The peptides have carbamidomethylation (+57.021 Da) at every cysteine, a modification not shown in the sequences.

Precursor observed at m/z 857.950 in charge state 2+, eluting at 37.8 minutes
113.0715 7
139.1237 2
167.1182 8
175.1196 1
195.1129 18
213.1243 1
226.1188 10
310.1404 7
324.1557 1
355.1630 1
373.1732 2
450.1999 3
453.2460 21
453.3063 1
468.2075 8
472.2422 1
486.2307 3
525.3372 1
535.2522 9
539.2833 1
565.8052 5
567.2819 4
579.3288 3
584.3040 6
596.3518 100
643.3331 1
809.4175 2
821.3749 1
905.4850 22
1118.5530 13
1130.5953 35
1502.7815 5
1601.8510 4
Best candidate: (ac)-AVESGVPQPPDPPVQR
Match probability: 0.90
Mods: acetylation on the N-terminus | Chemical formula: C75H119N21O25 | Backbone bonds with an ion: 6 of 15 | Order taken from the database: E3-V6, P7-Q8, P9-D11, P12-Q15
Interpreted peaks: 175.1196 [y_1], 195.1129 [b_2-H2O], 213.1243 [b_2], 226.1188 [PQ internal], 310.1404 [PPD internal], 324.1557 [b_3-H2O], 373.1732 [VESG internal], 453.2460 [y_8++], 468.2075 [b_5-H2O], 535.2522 [PQPPD internal], 565.8052 [y_10++], 567.2819 [b_6-H2O], 579.3288 [y_5-NH3], 596.3518 [y_5], 905.4850 [y_8], 1130.5953 [y_10], 1502.7815 [y_14], 1601.8510 [y_15]

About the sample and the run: Material from Homo sapiens was analysed. Proteins were cut into peptides with trypsin. Fragmentation method: HCD.